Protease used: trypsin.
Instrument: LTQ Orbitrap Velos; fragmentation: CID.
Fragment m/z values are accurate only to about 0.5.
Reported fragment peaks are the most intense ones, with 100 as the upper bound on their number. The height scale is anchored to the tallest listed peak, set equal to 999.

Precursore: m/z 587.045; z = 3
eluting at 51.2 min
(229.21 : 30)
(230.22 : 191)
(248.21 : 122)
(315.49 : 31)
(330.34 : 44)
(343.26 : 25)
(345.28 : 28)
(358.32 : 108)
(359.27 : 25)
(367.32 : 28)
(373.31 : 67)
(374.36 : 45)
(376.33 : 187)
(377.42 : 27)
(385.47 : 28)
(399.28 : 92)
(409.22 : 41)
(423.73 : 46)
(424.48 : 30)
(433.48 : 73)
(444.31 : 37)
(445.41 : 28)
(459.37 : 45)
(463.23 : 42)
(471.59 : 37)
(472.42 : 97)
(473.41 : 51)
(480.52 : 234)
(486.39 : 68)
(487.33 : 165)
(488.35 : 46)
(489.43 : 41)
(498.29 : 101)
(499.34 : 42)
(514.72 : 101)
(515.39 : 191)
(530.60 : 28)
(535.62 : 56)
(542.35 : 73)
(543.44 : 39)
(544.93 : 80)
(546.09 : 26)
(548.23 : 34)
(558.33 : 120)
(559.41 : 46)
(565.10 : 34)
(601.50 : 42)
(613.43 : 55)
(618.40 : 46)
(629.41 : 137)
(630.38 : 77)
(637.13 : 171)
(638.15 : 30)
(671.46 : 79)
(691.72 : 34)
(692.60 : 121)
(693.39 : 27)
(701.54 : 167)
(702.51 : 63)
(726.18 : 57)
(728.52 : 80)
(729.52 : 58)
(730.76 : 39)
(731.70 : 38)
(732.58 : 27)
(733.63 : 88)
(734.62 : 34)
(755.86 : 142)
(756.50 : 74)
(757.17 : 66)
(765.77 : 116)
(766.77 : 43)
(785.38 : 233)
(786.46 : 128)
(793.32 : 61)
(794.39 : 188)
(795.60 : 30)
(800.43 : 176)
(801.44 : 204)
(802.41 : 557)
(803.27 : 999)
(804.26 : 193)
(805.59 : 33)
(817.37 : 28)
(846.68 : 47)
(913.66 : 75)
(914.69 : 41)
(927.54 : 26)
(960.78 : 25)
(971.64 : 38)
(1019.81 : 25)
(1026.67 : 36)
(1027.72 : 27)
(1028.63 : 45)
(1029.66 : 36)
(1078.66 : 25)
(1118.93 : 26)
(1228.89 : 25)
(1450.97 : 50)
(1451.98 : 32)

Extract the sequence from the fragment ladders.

Precursor (3+) at m/z 587.045: neutral mass 1758.113 Da.

Starting from water plus a proton (19.018), the y series reads from the C-terminus:
y1 376.33: +357.31 = K(+229.16)
y2 733.63: +357.30 = K(+229.16)
y3 846.68: +113.05 = L/I
End of the y ladder to MH+: 912.44 = a gap that this step does not resolve

The b ions, taken from the N-terminus, build up from a proton (1.007):
b1 343.26: +342.25 = L/I with the terminal +229.16
b2 472.42: +129.16 = E
b4 671.46: +199.04 = perhaps A + Q (order unknown)
b5 800.43: +128.97 = E
b6 913.66: +113.23 = L/I
b7 1026.67: +113.01 = L/I
How far from the last b ion to MH+ minus water? 714.44 = maybe K(+229.16) + K(+229.16)

Combined: [TMT6plex]-LE[199.04 Da]ELLK[TMT6plex]K[TMT6plex]. These steps give only the mass of each gap. L is written for L/I.

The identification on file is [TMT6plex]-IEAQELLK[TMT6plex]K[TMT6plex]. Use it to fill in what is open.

- AQ: calculated 199.096, observed 199.04
The whole peptide comes to 1758.122 Da, against 1758.113 measured.

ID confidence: near certain
Explained peaks: y4²⁺ (480.52), a3 (515.39), y1 (376.33), b5 (800.43), b8²⁺ (692.60), b2 (472.42), y2 (733.63), y5²⁺ (544.93), b4 (671.46), b6 (913.66), y3 (846.68), b6 M+1 (914.69), a2 (444.31), b7 (1026.67), y2 M+1 (734.62), y1 M+1 (377.42), b7 M+1 (1027.72), b1 (343.26)